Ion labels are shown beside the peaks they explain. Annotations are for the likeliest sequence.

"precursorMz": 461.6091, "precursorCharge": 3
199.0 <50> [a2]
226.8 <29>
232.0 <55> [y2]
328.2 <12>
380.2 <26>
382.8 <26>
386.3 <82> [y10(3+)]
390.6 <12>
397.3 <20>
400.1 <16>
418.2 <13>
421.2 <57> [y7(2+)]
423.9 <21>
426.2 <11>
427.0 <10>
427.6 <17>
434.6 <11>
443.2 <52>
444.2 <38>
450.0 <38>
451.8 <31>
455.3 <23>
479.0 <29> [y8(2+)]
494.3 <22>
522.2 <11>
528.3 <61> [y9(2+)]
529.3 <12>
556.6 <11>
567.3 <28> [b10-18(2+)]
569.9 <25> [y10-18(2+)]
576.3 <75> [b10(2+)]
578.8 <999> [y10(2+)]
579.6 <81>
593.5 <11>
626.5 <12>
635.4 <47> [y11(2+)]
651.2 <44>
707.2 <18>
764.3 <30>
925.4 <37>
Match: LITVDKIRPDGR - 99%
Mods: none | Formula: C60H107N19O18 | Precursor mass error: +1.0 ppm | Bond coverage: 6 of 11 | Organism: Trichococcus patagoniensis | Neutral mass: 1381.805 Da

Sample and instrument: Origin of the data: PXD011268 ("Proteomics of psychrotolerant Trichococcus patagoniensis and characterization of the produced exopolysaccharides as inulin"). The sample is from Trichococcus patagoniensis. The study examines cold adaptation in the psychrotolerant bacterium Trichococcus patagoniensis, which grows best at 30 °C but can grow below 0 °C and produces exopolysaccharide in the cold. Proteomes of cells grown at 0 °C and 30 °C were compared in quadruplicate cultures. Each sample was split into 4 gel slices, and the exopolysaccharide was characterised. Sample conditions: strain: DSM 18806T; material: cells; treatment: growth at 30 °C; extract: French press lysate, in-gel tryptic digest; fraction: gel slice a. The proteins underwent trypsin digestion. Fragmentation by CID; spectra measured on LTQ Orbitrap. Low-resolution MS/MS; allow 0.5 m/z on fragment masses.